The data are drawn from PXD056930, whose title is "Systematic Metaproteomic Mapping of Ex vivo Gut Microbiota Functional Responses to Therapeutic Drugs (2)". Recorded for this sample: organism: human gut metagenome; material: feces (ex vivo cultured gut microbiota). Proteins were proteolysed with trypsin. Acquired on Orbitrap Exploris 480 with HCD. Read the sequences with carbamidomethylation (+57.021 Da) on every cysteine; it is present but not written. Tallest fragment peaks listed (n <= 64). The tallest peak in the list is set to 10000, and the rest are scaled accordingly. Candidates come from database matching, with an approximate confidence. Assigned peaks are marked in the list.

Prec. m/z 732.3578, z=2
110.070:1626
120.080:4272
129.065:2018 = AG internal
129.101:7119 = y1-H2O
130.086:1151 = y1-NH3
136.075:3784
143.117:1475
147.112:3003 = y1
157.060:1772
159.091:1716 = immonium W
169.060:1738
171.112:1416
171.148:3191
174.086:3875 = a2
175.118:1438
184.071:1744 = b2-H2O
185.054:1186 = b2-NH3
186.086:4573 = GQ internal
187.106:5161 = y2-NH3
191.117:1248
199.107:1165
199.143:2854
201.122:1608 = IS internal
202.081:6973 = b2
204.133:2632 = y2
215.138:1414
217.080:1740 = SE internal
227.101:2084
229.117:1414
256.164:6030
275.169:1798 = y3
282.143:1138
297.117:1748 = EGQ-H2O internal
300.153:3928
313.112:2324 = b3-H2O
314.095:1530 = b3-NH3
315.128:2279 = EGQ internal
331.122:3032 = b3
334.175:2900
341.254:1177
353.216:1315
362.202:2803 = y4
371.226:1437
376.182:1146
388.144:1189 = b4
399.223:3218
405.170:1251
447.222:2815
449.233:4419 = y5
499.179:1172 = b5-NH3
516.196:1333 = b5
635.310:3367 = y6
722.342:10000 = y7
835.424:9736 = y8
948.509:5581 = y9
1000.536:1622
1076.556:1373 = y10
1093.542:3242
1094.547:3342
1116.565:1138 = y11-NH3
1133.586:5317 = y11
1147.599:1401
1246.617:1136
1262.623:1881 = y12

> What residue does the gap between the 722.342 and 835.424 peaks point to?
A residue mass of 113.084, that of leucine or isoleucine (L/I), matches the observed gap of 113.082.

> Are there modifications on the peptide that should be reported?
Nope.

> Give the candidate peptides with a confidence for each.
NSEGQIISWSSAGK (firm)